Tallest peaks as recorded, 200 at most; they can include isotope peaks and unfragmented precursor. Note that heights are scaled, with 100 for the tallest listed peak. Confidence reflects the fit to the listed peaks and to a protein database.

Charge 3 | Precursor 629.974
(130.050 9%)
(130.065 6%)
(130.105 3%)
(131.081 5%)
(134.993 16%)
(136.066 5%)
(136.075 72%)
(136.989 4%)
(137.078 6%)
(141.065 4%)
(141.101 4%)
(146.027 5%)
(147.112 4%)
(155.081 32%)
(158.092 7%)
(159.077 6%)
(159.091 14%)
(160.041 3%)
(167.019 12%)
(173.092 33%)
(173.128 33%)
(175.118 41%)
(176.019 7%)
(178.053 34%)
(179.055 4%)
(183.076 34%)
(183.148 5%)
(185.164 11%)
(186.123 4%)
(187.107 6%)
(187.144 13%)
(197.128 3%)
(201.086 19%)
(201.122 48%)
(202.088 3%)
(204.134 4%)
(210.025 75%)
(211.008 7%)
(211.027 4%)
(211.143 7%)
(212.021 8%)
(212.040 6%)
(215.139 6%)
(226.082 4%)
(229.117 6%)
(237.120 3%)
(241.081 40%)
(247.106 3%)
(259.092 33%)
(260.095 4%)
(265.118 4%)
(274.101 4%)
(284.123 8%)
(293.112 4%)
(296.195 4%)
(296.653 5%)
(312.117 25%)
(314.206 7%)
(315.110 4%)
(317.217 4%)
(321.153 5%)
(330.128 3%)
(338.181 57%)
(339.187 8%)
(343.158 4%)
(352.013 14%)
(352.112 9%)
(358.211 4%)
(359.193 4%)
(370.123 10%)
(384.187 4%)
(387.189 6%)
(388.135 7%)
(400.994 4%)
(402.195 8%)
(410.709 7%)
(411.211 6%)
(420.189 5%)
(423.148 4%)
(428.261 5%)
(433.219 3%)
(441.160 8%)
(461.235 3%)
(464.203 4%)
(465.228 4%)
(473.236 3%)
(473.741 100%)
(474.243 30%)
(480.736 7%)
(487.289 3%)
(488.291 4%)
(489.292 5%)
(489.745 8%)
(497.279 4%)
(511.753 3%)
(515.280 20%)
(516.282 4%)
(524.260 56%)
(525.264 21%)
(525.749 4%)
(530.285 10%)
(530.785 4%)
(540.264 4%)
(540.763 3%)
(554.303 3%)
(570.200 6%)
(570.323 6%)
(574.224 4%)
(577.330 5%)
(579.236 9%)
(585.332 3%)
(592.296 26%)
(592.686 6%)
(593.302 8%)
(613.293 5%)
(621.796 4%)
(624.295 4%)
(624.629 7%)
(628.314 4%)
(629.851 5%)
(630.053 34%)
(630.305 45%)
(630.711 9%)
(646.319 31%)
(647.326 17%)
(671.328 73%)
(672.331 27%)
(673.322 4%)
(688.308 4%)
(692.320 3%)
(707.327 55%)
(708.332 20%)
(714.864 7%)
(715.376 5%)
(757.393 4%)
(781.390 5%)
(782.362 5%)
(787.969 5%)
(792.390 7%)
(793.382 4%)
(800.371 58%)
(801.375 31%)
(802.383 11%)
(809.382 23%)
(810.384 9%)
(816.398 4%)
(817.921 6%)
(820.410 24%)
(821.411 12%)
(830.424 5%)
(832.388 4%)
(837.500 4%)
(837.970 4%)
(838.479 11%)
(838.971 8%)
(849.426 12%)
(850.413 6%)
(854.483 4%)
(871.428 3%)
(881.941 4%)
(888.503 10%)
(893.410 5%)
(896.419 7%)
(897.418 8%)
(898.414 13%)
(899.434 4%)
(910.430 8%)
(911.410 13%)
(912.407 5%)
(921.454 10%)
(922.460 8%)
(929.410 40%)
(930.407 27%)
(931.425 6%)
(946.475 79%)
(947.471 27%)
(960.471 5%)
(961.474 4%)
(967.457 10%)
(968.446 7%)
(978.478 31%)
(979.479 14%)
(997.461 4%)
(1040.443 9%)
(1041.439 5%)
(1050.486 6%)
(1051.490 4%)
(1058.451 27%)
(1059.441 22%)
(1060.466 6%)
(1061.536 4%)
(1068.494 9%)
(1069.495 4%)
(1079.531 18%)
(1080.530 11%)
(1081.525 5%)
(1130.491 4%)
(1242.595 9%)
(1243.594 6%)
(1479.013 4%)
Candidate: KGTDIMYTGTLDCWRK - 0.99
Chemical formula: C82H130N22O25S2; Calculated mass: 1886.9019 Da; Intensity explained: 24%; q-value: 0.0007; Stretches of unproven order: K1-G2, T3-D4, W14-R15
Peak assignments:
136.075 Imm-Y
707.327 y(5)
646.319 b(6)
978.478 y(8)
592.296 y(4)
820.410 y(6)
809.382 b(7)
708.332 y(5) 13C
515.280 b(5)
1079.531 y(9)
647.326 b(6) 13C
159.091 Imm-W
979.479 y(8) 13C
821.411 y(6) 13C
1080.530 y(9) 13C
921.454 y(7)
967.457 b(9)
810.384 b(7) 13C
1068.494 b(10)
1242.595 y(10)
402.195 b(4)
910.430 b(8)
489.745 y(8)^2+
922.460 y(7) 13C
593.302 y(4) 13C
410.709 y(6)^2+
480.736 y(8)-H2O^2+
624.629 p-NH3^3+ 13C
1243.594 y(10) 13C
1050.486 b(10)-H2O
137.078 Imm-Y 13C
411.211 y(6)^2+ 13C
296.653 y(4)^2+
489.292 y(3)
1081.525 y(9) 13C2
781.390 a(7)
893.410 b(8)-NH3
960.471 y(8)-H2O
525.749 b(10)-H2O^2+
624.295 p-NH3^3+
516.282 b(5) 13C
1069.495 b(10) 13C
384.187 b(4)-H2O
540.264 y(9)^2+
1051.490 b(10)-H2O 13C
961.474 y(8)-H2O 13C
186.123 b(2)
621.796 y(10)^2+
274.101 internal GTD
628.314 b(6)-H2O
147.112 y(1)
461.235 y(7)^2+
540.763 y(9)^2+ 13C
487.289 a(5)

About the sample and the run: Species listed for the study: Homo sapiens and Mus musculus. Digest: trypsin. The instrument in this experiment was Q Exactive.